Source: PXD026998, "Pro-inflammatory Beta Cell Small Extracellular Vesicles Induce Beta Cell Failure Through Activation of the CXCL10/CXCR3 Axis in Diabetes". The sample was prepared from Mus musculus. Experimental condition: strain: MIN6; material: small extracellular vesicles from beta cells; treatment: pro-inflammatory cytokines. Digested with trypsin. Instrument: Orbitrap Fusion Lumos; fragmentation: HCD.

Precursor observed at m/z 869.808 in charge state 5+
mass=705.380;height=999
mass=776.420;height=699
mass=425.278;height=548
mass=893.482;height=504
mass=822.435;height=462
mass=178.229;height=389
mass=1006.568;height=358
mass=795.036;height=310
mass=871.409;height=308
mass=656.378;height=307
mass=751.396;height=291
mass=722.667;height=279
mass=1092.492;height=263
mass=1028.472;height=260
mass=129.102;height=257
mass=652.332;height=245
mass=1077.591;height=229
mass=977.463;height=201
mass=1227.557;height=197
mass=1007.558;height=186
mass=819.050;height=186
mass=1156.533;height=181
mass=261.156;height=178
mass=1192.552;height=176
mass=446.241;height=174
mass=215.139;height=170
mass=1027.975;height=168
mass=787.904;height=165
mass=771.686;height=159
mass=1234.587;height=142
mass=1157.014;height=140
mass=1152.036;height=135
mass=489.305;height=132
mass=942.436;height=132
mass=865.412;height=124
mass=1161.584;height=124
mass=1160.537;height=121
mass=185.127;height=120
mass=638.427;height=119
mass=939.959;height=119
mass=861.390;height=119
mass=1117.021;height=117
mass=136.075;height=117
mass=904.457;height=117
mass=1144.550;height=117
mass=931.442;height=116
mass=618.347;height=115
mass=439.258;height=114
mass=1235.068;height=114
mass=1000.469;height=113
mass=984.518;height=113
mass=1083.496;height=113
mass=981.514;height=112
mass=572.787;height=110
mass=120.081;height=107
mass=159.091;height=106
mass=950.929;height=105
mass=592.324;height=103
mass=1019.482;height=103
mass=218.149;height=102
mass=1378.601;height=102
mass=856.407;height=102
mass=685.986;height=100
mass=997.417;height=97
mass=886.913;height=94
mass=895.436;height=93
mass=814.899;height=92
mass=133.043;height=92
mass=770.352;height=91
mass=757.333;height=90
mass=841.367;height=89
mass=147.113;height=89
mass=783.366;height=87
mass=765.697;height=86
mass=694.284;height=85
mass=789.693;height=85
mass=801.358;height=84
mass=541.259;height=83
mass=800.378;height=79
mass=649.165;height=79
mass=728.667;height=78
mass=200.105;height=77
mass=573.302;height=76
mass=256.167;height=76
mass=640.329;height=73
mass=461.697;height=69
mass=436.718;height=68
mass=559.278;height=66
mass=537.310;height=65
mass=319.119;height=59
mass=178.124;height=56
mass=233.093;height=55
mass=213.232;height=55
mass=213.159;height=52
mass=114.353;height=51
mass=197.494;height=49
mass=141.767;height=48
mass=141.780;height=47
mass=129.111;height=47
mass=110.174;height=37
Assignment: LTKPVVC(+57.02)WC(+57.02)IGTC(+57.02)ATMFSSEVQFGHAGAC(+57.02)ANQASETAVAK, very likely
Mods: carbamidomethylation on C7, carbamidomethylation on C9, carbamidomethylation on C13 and carbamidomethylation on C29 | Formula: C185H290N52O59S5 | Theoretical neutral mass: 4343.9894 Da | Intensity explained: 29% | Backbone bonds with an ion: 12 of 39 | Source protein: ATP-citrate synthase (Acly, Q91V92) | Residues: 726-765 | Order taken from the database: L1-T2, P4-V6, C7-C9, I10-F17, S19-Q32, T36-V38
Assignments: y7 (705.380) | y8 (776.420) | y1-H2O (129.102) | b20-NH3²⁺ (1156.533) | b2 (215.139) | y23-NH3²⁺ (1152.036) | y5 (489.305) | b15-H2O²⁺ (865.412) | y23²⁺ (1160.537) | b6 (638.427) | y22²⁺ (1117.021) | b16-NH3²⁺ (931.442) | y6 (618.347) | y20-NH3²⁺ (1000.469) | b9²⁺ (572.787) | imm(F) (120.081) | imm(W) (159.091) | y19-NH3²⁺ (950.929) | y2 (218.149) | y18-NH3²⁺ (886.913) | b14-H2O²⁺ (814.899) | imm(C(cam)) (133.043) | y1 (147.113) | y37⁵⁺ (801.358) | int(AGA) (200.105)